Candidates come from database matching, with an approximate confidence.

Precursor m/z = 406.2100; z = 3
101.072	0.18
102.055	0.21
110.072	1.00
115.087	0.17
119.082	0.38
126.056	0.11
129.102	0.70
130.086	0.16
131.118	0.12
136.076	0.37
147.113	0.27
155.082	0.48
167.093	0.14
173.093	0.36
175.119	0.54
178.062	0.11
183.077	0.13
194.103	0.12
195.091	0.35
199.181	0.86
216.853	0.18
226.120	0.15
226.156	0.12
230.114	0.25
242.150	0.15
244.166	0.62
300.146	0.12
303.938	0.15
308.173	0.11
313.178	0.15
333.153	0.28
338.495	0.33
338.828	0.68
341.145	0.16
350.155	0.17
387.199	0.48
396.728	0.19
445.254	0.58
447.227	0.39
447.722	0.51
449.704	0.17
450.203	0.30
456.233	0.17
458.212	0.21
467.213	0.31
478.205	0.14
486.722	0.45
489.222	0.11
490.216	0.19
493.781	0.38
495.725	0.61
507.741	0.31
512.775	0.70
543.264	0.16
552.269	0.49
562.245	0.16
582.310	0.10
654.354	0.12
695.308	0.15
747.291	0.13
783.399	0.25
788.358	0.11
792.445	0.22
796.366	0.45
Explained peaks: 101.072 is imm. Q | 110.072 is imm. H | 129.102 is y(1)-H2O | 130.086 is y(1)-NH3 | 136.076 is imm. Y | 147.113 is y(1) | 199.181 is a(2) | 226.156 is y(2)-H2O | 244.166 is y(2) | 308.173 is int IGH | 458.212 is y(7)-H2O++ | 467.213 is y(7)++ | 486.722 is y(8)-H2O++ | 495.725 is y(8)++ | 543.264 is y(9)-H2O++ | 552.269 is y(9)++ | 796.366 is y(6)
Match: LIGHTC(cam)QYPK (99%)
Calculated mass: 1215.6070 Da | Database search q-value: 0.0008 | Protein: Mucin-2 (Muc2, Q80Z19) | Neutral mass: 1215.608 Da | Residues whose order the peaks leave open: T5-Y8

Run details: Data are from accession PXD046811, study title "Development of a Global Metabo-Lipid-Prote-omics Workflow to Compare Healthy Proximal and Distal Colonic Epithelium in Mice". The biological source of the sample is Mus musculus. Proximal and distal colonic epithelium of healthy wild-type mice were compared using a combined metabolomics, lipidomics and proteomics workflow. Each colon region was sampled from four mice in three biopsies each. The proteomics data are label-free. Digestion of the proteins employed trypsin. Fragment spectra were generated by HCD and measured on Q Exactive HF-X.